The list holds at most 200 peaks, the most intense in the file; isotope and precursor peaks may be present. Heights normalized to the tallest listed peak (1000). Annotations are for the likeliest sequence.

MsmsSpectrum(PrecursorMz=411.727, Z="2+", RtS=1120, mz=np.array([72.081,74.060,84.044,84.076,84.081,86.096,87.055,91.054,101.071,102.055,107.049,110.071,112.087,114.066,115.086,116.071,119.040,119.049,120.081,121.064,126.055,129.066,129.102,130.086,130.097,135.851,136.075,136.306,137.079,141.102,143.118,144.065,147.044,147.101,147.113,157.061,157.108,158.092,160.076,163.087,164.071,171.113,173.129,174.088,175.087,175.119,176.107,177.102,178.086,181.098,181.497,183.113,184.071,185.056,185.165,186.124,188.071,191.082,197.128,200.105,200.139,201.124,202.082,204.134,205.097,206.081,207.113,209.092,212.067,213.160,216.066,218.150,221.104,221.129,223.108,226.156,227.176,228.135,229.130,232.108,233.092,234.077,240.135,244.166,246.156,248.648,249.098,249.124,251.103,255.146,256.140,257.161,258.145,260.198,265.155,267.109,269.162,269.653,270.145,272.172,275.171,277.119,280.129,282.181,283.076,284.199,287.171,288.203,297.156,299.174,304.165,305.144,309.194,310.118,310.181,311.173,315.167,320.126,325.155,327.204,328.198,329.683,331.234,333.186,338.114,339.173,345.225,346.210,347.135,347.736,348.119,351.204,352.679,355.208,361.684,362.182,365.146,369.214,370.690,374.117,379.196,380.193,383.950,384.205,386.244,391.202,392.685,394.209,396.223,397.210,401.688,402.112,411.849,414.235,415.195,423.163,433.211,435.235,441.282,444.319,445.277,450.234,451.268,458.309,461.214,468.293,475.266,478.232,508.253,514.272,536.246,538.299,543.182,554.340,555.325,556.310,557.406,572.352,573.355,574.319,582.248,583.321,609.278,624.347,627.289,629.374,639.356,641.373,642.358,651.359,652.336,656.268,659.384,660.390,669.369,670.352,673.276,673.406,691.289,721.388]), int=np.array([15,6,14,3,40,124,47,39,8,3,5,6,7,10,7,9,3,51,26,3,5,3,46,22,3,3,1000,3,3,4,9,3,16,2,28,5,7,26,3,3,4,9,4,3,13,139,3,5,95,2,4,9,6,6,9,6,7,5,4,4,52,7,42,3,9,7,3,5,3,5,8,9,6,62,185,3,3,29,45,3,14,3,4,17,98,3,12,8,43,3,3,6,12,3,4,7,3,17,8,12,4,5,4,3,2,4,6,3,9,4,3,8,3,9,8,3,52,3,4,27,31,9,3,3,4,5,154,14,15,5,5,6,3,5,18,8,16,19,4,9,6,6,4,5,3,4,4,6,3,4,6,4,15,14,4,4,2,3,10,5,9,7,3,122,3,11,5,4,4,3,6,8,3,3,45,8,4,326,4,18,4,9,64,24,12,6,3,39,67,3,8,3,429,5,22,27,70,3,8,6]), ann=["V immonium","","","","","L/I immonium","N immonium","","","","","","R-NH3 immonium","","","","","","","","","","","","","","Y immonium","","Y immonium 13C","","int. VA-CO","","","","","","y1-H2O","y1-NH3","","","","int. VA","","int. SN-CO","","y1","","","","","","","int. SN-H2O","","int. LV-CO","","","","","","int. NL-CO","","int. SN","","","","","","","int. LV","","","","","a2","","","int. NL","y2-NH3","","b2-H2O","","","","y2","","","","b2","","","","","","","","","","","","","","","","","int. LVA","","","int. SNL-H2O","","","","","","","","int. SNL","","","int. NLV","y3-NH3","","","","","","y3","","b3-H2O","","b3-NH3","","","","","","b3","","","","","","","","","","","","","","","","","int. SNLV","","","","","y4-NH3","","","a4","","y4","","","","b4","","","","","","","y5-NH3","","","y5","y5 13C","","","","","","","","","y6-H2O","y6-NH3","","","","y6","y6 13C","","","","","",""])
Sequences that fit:
* YSNLVAR (very high, 99%)
Monoisotopic mass: 821.4396 Da; Intensity explained: 70%; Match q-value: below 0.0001; Source protein: AIG1-type G domain-containing protein (KIW84_014572, A0A9D5GZA4); Location: 1403-1409; Protein's organism: Pisum sativum
Probable second peptide in the scan: EHILLAK (2+), giving y1 147.11, y2 218.15, b2 267.11, y3 331.23, b3 380.19, y4 444.32, y5 557.41

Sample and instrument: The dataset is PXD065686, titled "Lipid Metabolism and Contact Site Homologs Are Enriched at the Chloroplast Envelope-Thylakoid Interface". Sample from Lathyrus oleraceus. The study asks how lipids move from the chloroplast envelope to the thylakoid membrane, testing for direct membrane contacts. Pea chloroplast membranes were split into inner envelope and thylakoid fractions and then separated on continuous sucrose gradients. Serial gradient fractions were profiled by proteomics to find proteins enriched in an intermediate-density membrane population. Proteins were digested with trypsin. The instrument was Orbitrap Eclipse.